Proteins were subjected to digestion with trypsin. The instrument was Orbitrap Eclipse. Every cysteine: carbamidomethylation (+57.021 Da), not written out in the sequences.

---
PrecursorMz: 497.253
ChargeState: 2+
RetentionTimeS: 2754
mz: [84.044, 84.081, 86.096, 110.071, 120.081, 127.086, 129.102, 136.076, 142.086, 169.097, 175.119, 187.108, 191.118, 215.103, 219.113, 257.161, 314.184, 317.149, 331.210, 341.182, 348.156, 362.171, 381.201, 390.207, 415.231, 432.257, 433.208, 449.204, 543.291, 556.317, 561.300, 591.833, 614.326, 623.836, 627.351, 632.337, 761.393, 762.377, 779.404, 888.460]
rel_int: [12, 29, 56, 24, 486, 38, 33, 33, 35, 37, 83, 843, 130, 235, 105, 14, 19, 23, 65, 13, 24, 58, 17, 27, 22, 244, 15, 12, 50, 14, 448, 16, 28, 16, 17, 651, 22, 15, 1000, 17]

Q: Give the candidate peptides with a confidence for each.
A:
#1 DVFAETGVR, probability 99%

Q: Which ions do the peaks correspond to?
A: imm. E-H2O (84.044), imm. F (120.081), y1 (175.119), a2 (187.108), internal FA-CO (191.118), b2 (215.103), internal FA (219.113), y2-NH3 (257.161), y3-NH3 (314.184), y3 (331.210), internal FAE (348.156), b3 (362.171), y7-H2O++ (381.201), y7++ (390.207), y4-NH3 (415.231), y4 (432.257), b4 (433.208), internal FAET (449.204), y5-H2O (543.291), y5 (561.300), y6-H2O (614.326), y6 (632.337), y7-H2O (761.393), y7-NH3 (762.377), y7 (779.404)

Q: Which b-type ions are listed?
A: b2, b3 and b4.

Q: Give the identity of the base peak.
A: m/z 779.404 corresponds to y7, i.e. the last 7 residues (FAETGVR), charge 1+.